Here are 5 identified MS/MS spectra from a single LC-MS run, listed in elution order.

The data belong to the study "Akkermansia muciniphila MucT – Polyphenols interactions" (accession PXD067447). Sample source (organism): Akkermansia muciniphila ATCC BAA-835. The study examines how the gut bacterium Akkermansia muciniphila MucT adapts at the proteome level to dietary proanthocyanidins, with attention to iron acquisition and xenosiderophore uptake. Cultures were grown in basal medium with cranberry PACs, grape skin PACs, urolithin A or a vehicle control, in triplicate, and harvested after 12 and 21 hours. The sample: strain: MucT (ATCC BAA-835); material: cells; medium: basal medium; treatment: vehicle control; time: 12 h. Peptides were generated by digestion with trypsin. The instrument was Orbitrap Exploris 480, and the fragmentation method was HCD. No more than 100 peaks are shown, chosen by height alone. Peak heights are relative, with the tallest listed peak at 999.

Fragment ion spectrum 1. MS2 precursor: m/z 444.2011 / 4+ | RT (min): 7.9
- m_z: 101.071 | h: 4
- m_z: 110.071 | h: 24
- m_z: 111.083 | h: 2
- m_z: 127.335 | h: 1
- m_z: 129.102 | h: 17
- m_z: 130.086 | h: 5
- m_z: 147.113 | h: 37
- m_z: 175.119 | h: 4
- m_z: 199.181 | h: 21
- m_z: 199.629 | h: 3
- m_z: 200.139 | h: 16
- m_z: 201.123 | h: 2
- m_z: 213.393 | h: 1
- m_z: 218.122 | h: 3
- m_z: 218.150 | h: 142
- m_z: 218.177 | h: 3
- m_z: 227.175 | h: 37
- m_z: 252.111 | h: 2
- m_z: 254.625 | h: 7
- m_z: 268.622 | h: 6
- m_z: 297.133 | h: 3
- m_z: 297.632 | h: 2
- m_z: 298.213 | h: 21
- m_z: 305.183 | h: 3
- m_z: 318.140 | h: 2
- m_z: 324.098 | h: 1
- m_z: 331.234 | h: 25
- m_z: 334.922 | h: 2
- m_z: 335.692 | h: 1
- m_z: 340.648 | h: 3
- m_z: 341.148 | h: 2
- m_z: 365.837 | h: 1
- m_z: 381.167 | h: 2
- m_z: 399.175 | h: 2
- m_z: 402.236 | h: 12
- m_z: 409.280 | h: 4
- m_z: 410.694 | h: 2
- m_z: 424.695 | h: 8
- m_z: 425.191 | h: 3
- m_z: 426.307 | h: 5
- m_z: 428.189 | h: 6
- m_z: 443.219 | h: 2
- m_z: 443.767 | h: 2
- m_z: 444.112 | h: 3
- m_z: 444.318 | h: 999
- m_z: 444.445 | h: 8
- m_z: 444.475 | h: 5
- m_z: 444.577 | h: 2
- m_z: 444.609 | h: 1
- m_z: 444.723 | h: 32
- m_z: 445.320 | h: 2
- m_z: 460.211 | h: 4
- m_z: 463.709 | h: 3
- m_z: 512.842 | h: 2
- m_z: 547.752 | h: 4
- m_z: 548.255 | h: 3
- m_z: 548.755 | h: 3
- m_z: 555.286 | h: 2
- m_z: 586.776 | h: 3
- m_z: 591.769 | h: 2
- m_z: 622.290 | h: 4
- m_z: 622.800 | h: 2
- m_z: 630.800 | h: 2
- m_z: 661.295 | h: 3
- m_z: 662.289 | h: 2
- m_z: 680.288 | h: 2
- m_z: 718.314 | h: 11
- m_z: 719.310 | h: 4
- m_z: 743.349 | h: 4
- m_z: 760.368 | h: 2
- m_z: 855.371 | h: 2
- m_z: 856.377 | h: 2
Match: HNFHGSPAAHGSMMHR
Estimated confidence: very strong
Could also be: none
Molecular formula: C74H108N28O20S2 | Explained intensity: 7% | Backbone bonds with an ion: 10 of 15 | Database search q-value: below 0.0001
Peaks accounted for: 110.07: imm(H), 175.12: y1, 252.11: b2, 268.62: b4++, 297.13: b5++, 297.63: b5++ 13C, 340.65: b6++, 341.15: b6++ 13C, 381.17: b3-H2O, 399.18: b3, 424.70: b8++, 428.19: y7++, 460.21: b9++, 463.71: y8++, 547.75: y10++, 548.26: y10++ 13C, 548.76: y10++ 13C2, 591.77: b12-H2O++, 661.30: y5, 662.29: b6-H2O, 680.29: b6, 718.31: y6, 855.37: y7
Probable co-eluting peptide: ARTPEGMKDGEAQPSAK, charge 4, m/z 443.97; its peaks: 147.11: y1, 218.15: y2, 305.18: y3, 402.24: y4, 555.29: b5, 743.35: b7

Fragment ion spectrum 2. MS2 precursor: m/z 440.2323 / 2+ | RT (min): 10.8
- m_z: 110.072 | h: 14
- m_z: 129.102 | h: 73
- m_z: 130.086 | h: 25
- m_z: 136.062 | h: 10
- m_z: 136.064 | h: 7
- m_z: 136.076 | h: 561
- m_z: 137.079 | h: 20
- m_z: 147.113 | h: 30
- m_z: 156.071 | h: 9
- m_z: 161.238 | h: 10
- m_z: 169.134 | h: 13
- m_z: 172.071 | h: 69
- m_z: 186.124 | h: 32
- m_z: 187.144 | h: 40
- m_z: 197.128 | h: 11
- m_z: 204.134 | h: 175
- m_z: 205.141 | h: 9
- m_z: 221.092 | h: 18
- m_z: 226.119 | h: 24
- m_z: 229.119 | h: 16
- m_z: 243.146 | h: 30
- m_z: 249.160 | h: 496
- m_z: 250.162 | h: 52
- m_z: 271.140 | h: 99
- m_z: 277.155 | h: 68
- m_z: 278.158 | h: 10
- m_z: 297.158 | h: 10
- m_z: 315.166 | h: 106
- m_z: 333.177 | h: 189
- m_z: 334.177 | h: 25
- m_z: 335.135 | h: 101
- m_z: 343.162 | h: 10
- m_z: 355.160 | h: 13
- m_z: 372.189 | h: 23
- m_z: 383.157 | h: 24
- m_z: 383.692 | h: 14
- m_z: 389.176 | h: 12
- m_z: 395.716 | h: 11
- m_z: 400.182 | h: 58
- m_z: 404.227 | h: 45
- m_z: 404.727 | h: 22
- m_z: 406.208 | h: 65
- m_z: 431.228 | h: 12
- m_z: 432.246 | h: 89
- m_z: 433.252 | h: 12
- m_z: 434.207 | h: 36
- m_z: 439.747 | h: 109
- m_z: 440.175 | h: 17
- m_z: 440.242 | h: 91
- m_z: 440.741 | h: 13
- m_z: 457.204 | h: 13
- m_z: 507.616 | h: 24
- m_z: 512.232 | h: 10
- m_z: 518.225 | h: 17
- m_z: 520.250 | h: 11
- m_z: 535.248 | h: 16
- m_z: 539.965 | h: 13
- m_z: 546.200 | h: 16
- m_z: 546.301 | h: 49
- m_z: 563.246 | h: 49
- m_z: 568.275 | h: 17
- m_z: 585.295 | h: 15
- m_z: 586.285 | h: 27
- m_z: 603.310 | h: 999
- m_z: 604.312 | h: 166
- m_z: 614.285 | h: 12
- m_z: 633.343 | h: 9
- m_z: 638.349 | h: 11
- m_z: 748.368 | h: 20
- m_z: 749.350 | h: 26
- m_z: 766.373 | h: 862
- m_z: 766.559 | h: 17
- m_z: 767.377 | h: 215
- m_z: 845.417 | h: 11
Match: IYGNVEGK
Estimated confidence: very strong
Could also be: none
Molecular formula: C39H62N10O13 | Explained intensity: 84% | Backbone bonds with an ion: 6 of 7 | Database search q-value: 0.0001
Peaks accounted for: 129.10: y1-H2O, 130.09: y1-NH3, 136.08: imm(Y), 137.08: imm(Y) 13C, 147.11: y1, 172.07: int GN, 186.12: y2-H2O, 204.13: y2, 221.09: int YG, 229.12: int VE, 249.16: a2, 250.16: a2 13C, 271.14: int GNV, 277.16: b2, 278.16: b2 13C, 315.17: y3-H2O, 333.18: y3, 334.18: y3 13C, 335.14: int YGN, 343.16: int NVE, 383.69: y7++, 400.18: int GNVE, 431.23: precursor-H2O++, 432.25: y4, 433.25: y4 13C, 434.21: int YGNV, 585.30: y6-H2O, 586.29: y6-NH3, 603.31: y6, 604.31: y6 13C, 748.37: y7-H2O, 749.35: y7-NH3, 766.37: y7, 767.38: y7 13C

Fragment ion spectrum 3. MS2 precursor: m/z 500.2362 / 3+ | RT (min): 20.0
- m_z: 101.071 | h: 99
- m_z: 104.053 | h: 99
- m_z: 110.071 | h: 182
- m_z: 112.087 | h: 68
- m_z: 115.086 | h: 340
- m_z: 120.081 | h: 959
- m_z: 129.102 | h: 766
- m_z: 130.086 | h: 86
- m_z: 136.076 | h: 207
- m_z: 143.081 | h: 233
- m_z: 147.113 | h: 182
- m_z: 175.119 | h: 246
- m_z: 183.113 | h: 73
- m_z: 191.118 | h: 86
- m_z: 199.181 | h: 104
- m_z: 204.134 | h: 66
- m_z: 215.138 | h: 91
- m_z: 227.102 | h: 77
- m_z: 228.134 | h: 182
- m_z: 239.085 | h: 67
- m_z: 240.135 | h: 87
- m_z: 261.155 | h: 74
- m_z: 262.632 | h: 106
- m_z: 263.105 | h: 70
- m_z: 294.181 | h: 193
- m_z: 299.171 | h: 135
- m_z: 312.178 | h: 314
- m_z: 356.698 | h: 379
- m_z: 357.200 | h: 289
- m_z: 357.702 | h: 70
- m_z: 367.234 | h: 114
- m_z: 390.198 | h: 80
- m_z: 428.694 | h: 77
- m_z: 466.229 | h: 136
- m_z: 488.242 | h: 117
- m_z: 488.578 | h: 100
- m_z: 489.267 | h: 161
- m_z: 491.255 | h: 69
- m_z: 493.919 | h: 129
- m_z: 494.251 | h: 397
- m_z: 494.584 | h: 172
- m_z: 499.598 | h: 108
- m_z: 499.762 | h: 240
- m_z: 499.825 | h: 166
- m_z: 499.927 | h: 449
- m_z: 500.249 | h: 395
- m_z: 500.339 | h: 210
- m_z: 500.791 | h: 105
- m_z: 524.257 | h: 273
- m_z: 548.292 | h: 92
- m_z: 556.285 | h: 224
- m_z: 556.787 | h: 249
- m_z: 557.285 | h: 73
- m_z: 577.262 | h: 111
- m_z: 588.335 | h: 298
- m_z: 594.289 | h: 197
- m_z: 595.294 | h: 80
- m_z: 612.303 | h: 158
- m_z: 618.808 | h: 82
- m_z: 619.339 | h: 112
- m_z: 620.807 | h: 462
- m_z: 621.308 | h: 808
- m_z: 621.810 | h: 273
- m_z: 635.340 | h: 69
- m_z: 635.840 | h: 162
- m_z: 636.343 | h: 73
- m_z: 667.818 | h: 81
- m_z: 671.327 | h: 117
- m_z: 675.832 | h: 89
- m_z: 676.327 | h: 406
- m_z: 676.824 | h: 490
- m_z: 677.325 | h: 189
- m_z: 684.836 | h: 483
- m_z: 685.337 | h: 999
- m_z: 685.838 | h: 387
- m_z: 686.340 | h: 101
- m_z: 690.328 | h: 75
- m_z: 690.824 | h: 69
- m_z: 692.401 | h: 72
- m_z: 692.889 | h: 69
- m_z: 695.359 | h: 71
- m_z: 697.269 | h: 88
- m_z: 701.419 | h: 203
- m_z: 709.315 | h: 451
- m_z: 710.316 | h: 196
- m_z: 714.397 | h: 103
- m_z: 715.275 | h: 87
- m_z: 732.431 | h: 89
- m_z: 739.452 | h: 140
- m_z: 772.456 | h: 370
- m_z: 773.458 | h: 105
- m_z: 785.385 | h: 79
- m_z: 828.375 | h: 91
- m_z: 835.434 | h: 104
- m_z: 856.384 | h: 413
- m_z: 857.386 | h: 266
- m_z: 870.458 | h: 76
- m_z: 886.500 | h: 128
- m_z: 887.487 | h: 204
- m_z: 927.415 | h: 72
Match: MMEHSVIFPDHR
Estimated confidence: very strong
Could also be: none
Molecular formula: C65H99N19O18S2 | Explained intensity: 13% | Backbone bonds with an ion: 5 of 11 | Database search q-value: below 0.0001
Peaks accounted for: 104.05: imm(M), 110.07: imm(H), 112.09: imm(R-NH3), 120.08: imm(F), 175.12: y1, 262.63: y4++, 312.18: y2, 524.26: y4, 618.81: y10++, 671.33: y5, 828.38: b7
Probable co-eluting peptide: LNALVVEGGK, charge 2, m/z 500.30; its peaks: 147.11: y1, 204.13: y2, 228.13: b2, 261.16: y3, 299.17: b3, 390.20: y4, 489.27: y5, 588.34: y6, 701.42: y7, 772.46: y8, 886.50: y9

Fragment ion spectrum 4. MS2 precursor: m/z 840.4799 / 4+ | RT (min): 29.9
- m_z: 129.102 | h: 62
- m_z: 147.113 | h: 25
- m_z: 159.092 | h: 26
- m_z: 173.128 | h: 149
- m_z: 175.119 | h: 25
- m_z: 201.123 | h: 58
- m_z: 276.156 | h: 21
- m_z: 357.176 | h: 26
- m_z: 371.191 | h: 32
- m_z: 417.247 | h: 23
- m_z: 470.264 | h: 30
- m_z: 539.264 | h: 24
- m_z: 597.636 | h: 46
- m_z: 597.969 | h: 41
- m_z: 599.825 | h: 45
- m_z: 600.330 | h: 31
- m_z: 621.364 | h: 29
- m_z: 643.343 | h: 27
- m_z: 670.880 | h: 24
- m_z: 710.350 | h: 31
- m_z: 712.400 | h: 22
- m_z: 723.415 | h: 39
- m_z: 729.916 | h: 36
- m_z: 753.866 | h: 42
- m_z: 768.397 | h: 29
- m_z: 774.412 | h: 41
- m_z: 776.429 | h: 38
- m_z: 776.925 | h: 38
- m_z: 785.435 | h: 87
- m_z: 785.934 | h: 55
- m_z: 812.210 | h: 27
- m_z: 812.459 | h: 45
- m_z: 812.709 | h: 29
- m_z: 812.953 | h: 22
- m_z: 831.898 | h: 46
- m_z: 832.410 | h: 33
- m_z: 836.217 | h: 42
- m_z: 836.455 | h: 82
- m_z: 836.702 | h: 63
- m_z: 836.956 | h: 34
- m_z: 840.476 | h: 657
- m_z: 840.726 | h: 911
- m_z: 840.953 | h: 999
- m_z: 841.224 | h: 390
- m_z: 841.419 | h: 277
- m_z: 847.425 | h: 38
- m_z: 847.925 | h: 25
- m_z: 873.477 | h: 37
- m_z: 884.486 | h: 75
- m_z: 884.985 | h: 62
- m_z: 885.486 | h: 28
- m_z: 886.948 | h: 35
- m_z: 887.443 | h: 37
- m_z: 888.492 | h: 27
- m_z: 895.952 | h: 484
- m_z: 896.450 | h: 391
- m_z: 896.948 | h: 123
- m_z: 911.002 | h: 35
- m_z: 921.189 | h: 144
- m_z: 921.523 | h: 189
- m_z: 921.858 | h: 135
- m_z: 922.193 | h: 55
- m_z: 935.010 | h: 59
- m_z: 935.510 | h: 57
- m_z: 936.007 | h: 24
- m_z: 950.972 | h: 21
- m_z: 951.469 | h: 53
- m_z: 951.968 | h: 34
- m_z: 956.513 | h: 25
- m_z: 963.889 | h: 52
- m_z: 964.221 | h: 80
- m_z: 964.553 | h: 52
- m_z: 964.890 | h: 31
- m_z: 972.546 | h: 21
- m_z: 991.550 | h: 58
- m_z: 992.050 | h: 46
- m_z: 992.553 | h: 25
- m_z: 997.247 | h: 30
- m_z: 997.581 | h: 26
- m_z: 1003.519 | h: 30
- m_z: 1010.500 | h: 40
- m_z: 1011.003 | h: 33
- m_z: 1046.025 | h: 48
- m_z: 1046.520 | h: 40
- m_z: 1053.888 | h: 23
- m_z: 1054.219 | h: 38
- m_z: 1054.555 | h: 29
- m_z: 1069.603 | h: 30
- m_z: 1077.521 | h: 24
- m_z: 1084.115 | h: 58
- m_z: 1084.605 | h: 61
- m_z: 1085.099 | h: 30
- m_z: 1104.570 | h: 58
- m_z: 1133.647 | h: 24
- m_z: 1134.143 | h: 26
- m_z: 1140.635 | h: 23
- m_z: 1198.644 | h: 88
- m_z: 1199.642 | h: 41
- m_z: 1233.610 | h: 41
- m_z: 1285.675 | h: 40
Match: IGAEVKPGDILVGKITPKSETELAPEERLLR
Estimated confidence: strong
Could also be: none
Molecular formula: C149H256N40O47 | Explained intensity: 37% | Backbone bonds with an ion: 10 of 30 | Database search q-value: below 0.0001
Peaks accounted for: 175.12: y1, 371.19: b4, 470.26: b5, 812.21: y30++++, 812.46: y30++++ 13C, 812.71: y30++++ 13C2, 812.95: y30++++ 13C3, 836.22: precursor-NH3++++, 840.48: precursor++++, 840.73: precursor++++ 13C, 884.49: y15++, 884.99: y15++ 13C, 885.49: y15++ 13C2, 921.19: y25+++, 921.52: y25+++ 13C, 921.86: y25+++ 13C2, 922.19: y25+++ 13C3, 935.01: y16++, 935.51: y16++ 13C, 936.01: y16++ 13C2, 963.89: y26+++, 964.22: y26+++ 13C, 964.55: y26+++ 13C2, 964.89: y26+++ 13C3, 991.55: y17++, 992.05: y17++ 13C, 992.55: y17++ 13C2, 1084.12: y19++, 1133.65: y20++, 1134.14: y20++ 13C
Probable co-eluting peptide: TVSEDRLKNLLATQPGTSYSPEVVNKDLER, charge 4, m/z 840.69; its peaks: 201.12: b2, 417.25: y3, 774.41: y6, 873.48: y7, 972.55: y8, 1198.64: y10, 1285.68: y11

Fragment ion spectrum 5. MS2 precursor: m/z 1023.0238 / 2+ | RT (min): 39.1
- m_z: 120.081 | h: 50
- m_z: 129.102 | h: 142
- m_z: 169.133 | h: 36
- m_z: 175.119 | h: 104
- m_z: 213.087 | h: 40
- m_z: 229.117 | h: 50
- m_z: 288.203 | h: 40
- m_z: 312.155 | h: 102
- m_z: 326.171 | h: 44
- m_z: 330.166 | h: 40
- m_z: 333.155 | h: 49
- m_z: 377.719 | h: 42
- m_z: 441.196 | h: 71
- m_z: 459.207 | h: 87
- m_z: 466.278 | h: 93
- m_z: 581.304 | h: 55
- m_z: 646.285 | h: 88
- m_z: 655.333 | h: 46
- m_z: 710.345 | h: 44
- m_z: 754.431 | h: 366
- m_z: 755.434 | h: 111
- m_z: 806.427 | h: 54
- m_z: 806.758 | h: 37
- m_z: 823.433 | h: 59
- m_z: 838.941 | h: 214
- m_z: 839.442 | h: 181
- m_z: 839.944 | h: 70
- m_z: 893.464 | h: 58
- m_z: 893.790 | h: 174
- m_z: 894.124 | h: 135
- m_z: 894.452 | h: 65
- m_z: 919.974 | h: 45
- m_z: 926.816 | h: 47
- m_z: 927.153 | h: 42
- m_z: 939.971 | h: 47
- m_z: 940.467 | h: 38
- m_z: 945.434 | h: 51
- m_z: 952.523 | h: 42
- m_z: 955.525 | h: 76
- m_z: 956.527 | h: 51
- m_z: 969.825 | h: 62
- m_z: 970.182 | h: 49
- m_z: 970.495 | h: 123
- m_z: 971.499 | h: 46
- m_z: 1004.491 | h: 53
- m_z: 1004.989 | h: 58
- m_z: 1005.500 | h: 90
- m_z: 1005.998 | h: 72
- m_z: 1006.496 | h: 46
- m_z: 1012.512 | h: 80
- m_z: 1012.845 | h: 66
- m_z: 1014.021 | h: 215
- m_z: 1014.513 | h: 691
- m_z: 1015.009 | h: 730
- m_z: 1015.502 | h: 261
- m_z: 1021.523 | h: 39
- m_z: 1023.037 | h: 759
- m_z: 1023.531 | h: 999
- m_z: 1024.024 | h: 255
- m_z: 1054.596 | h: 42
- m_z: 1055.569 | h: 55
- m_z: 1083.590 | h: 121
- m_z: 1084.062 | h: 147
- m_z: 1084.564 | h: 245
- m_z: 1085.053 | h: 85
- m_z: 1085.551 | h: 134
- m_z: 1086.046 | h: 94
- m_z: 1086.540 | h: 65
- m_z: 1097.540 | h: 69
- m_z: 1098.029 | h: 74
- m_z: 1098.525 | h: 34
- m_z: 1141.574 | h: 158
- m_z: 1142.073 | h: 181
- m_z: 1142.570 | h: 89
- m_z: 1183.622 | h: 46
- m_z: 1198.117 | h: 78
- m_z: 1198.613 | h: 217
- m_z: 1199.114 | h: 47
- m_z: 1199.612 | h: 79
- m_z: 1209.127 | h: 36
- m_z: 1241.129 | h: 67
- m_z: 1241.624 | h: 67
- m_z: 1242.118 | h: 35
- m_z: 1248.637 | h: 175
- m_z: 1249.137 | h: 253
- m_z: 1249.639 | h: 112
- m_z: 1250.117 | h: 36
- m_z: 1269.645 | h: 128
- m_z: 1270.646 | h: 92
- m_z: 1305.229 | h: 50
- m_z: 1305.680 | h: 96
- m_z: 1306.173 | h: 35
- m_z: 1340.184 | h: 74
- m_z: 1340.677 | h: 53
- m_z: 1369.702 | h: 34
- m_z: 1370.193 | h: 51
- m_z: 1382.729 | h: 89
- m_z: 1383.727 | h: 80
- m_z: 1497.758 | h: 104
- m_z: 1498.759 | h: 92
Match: QGFSKDLADLFLEDYKR
Estimated confidence: very strong
Could also be: none
Molecular formula: C93H141N23O29 | Explained intensity: 31% | Backbone bonds with an ion: 12 of 16 | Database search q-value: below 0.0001
Peaks accounted for: 120.08: imm(F), 175.12: y1, 333.16: b3, 466.28: y3, 581.30: y4, 646.29: b6-NH3, 710.35: y5, 823.43: y6, 945.43: b9-NH3, 970.50: y7, 971.50: y7 13C, 1014.02: precursor-H2O++, 1014.51: precursor-NH3++, 1015.01: precursor-NH3++ 13C, 1015.50: precursor-NH3++ 13C2, 1083.59: y8, 1198.61: y9, 1199.61: y9 13C, 1269.65: y10, 1270.65: y10 13C, 1382.73: y11, 1383.73: y11 13C, 1497.76: y12, 1498.76: y12 13C